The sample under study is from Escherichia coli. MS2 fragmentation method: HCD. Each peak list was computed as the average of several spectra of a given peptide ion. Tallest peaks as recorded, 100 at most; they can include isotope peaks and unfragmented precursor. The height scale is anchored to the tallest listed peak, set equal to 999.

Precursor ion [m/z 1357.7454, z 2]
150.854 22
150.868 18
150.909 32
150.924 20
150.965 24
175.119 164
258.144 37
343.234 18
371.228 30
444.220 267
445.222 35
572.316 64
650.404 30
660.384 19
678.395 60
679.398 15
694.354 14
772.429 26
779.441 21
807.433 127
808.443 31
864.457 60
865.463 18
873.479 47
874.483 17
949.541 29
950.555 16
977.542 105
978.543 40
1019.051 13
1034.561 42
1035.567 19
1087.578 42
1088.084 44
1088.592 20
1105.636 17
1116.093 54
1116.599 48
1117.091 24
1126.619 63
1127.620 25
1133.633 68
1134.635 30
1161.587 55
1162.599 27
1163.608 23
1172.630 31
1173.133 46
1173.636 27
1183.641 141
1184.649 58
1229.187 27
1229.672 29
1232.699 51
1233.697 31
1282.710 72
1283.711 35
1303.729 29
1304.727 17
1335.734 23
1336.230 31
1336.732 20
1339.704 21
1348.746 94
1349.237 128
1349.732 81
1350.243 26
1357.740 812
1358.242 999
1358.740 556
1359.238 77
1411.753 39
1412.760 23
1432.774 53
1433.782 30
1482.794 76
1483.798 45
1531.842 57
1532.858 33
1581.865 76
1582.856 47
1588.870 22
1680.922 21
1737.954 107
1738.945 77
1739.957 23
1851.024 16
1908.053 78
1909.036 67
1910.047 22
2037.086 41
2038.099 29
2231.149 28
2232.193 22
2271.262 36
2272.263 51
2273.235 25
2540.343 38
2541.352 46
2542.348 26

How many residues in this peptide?
Residue count: 28.

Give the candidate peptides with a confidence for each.
* TGVILGHEGIGVVAEVGPGVTSLKPGDR, 99%

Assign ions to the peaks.
* 175.119 = y1
* 444.220 = y4
* 572.316 = y5
* 772.429 = y7
* 873.479 = y8
* 1126.619 = y11
* 1183.641 = y12
* 1282.710 = y13
* 1411.753 = y14
* 1482.794 = y15
* 1581.865 = y16
* 1680.922 = y17
* 1737.954 = y18
* 1851.024 = y19
* 1908.053 = y20
* 2037.086 = y21
* 1019.051 = y21++
* 1087.578 = y22++
* 2231.149 = y23
* 1116.093 = y23++
* 1172.630 = y24++
* 1229.187 = y25++
* 258.144 = b3
* 371.228 = b4
* 678.395 = b7
* 807.433 = b8
* 864.457 = b9
* 977.542 = b10
* 1034.561 = b11
* 1133.633 = b12
* 1232.699 = b13
* 1303.729 = b14
* 1432.774 = b15
* 1531.842 = b16
* 1588.870 = b17
* 2271.262 = b24
* 2540.343 = b27
* 660.384 = b7-H2O
* 343.234 = a4
* 650.404 = a7
* 779.441 = a8
* 949.541 = a10
* 1105.636 = a12
* 1348.746 = parent-H2O++
* 1357.740 = parent++
* 445.222 = y4 iso1
* 679.398 = b7 iso1
* 808.443 = b8 iso1
* 865.463 = b9 iso1
* 874.483 = y8 iso1
* 950.555 = a10 iso1
* 978.543 = b10 iso1
* 1035.567 = b11 iso1
* 1088.084 = y22++ iso1
* 1088.592 = y22++ iso2
* 1116.599 = y23++ iso1
* 1117.091 = y23++ iso2
* 1127.620 = y11 iso1
* 1134.635 = b12 iso1
* 1173.133 = y24++ iso1
* 1173.636 = y24++ iso2
* 1184.649 = y12 iso1
* 1229.672 = y25++ iso1
* 1233.697 = b13 iso1
* 1283.711 = y13 iso1
* 1304.727 = b14 iso1
* 1349.237 = parent-H2O++ iso1
* 1349.732 = parent-H2O++ iso2
* 1350.243 = parent-H2O++ iso3
* 1358.242 = parent++ iso1
* 1358.740 = parent++ iso2
* 1359.238 = parent++ iso3
* 1412.760 = y14 iso1
* 1433.782 = b15 iso1
* 1483.798 = y15 iso1
* 1532.858 = b16 iso1
* 1582.856 = y16 iso1
* 1738.945 = y18 iso1
* 1739.957 = y18 iso2
* 1909.036 = y20 iso1
* 1910.047 = y20 iso2
* 2038.099 = y21 iso1
* 2272.263 = b24 iso1
* 2273.235 = b24 iso2
* 2541.352 = b27 iso1
* 2542.348 = b27 iso2

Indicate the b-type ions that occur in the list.
b3, b4, b7, b8, b9, b10, b11, b12, b13, b14, b15, b16, b17, b24 and b27.

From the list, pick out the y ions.
y1, y4, y5, y7, y8, y11, y12, y13, y14, y15, y16, y17, y18, y19, y20, y21, y22, y23, y24 and y25.